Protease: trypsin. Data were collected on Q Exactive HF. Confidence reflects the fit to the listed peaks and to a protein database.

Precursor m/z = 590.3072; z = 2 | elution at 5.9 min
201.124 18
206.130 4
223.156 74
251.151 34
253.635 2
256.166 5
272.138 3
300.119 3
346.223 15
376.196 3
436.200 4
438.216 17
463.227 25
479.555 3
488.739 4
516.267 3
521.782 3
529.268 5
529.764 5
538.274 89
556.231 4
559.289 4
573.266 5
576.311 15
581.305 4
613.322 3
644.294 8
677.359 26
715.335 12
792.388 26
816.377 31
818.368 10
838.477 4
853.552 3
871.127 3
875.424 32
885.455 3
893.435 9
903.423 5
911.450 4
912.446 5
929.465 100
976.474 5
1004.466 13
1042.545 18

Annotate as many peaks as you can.
223.156 (a2) | 251.151 (b2) | 346.223 (b3-H2O) | 436.200 (y3) | 521.782 (y9^2) | 556.231 (y4-NH3) | 573.266 (y4) | 581.305 (precursor-H2O^2) | 644.294 (y5) | 715.335 (y6) | 816.377 (y7) | 911.450 (y8-H2O) | 912.446 (y8-NH3) | 929.465 (y8) | 1042.545 (y9)

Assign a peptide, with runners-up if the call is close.
HILTAAHC[Carbamidomethyl]TR 0.99

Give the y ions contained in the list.
y3, y4, y5, y6, y7, y8 and y9.